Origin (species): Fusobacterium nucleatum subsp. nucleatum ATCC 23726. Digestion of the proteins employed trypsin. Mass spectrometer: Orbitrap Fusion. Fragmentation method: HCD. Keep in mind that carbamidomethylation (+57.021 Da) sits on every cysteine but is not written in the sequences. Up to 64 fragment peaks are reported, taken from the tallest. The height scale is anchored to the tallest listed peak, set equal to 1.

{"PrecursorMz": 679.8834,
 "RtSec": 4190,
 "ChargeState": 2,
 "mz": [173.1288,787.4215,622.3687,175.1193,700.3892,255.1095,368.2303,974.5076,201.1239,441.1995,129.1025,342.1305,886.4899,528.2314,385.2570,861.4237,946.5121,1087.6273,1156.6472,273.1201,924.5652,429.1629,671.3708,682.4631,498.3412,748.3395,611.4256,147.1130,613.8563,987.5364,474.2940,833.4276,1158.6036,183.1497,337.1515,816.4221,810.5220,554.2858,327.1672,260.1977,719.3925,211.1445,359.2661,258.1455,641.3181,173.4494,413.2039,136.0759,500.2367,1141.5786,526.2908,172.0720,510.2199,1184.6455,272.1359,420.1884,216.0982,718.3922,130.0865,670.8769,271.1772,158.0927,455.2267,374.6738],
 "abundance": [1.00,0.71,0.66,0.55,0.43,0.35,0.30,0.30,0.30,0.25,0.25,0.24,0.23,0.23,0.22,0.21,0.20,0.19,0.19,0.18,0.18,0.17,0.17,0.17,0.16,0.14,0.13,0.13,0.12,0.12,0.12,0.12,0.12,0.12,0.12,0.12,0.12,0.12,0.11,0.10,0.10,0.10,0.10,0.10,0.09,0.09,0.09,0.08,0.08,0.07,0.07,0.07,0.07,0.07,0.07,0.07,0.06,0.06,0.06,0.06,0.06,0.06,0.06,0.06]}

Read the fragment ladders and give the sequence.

The precursor has m/z 679.8834 and charge 2+, which gives a neutral mass of 1357.752 Da.

We read the y series from the C-terminus, starting from water plus a proton (19.018):
y1 175.1193: +156.1015 = R
y3 385.2570: +210.1377 = a gap (could be L/I + P, in either order)
y4 498.3412: +113.0842 = L/I
y5 611.4256: +113.0844 = L/I
y6 682.4631: +71.0375 = A
y7 810.5220: +128.0589 = Q
y8 924.5652: +114.0432 = N
y9 1087.6273: +163.0621 = Y
Remaining mass between the last y ion and MH+: 271.13 = a gap (could be D + R, in either order)

Start at 1.007 (a proton) and follow the b series from the N-terminus:
b2 272.1359: +271.1286 = a gap (could be D + R, in either order)
b(n) 748.3395: +476.2036 = a gap (residues unknown)
b(n) 861.4237: +113.0842 = L/I
b(n) 974.5076: +113.0839 = L/I
b(n) 1184.6455: +210.1379 = a gap (could be L/I + P, in either order)
MH+ - H2O - last b ion: 156.10 = R

The steps fix [271.1286]YNQALL[210.1379]R, where a mass stands for residues that they leave open. I and L are not distinguished.

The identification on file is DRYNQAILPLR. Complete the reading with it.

DR weighs 271.128, for the gap of 271.1286.
PL weighs 210.137, for the gap of 210.1379.
The peptide's calculated mass is 1357.747 Da.

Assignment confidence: firm, 99%
Annotated peaks: 136.0759 -> imm Y; 158.0927 -> y1-NH3; 175.1193 -> y1; 255.1095 -> b2-NH3; 271.1772 -> y2-NH3; 272.1359 -> b2; 368.2303 -> y3-NH3; 374.6738 -> b6(2+); 385.2570 -> y3; 498.3412 -> y4; 611.4256 -> y5; 613.8563 -> y10-NH3(2+); 622.3687 -> y10(2+); 670.8769 -> prec-H2O(2+); 671.3708 -> prec-NH3(2+); 682.4631 -> y6; 748.3395 -> b6; 810.5220 -> y7; 833.4276 -> a7; 861.4237 -> b7; 924.5652 -> y8; 946.5121 -> a8; 974.5076 -> b8; 1087.6273 -> y9; 1156.6472 -> a10; 1184.6455 -> b10
Likely also present: SLGNTVSPEDVIK/2 at m/z 679.86, with 147.1130 -> y1; 201.1239 -> b2; 258.1455 -> b3; 260.1977 -> y2; 359.2661 -> y3; 474.2940 -> y4; 700.3892 -> y6; 787.4215 -> y7; 886.4899 -> y8; 987.5364 -> y9; 1158.6036 -> y11